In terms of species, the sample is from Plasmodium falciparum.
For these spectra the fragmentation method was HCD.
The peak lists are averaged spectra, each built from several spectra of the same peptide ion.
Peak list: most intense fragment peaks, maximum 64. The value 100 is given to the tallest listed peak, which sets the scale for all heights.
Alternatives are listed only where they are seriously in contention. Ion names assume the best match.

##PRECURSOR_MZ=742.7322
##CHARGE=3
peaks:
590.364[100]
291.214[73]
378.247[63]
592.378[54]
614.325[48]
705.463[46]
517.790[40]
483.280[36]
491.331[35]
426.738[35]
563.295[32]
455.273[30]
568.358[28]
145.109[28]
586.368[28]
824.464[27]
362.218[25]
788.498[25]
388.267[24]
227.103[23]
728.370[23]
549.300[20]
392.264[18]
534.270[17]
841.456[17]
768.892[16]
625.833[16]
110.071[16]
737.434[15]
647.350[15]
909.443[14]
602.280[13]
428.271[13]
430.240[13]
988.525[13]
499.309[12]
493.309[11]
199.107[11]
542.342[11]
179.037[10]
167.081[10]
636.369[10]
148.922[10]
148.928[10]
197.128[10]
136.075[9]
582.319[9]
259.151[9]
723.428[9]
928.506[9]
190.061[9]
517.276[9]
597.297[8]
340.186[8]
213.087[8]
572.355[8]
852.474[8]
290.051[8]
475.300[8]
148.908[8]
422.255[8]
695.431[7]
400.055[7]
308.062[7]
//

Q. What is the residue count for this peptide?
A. 17 amino acid residues.

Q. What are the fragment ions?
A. [(517.276, "y4"), (614.325, "y5"), (728.370, "y6"), (841.456, "y7"), (988.525, "y8"), (259.151, "b1"), (586.368, "b4"), (723.428, "b5"), (362.218, "b5^2"), (852.474, "b6"), (426.738, "b6^2"), (483.280, "b7^2"), (563.295, "b8^2"), (597.297, "y5-NH3"), (455.273, "b3-H2O"), (568.358, "b4-H2O"), (695.431, "a5"), (824.464, "a6"), (534.270, "int(LC[Carbamidomethyl]LF)"), (110.071, "H immonium"), (145.109, "cleaved tag")]

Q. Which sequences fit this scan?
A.
  [iTRAQ4plex]-NITLHELC[Carbamidomethyl]LFLNPVENR, confident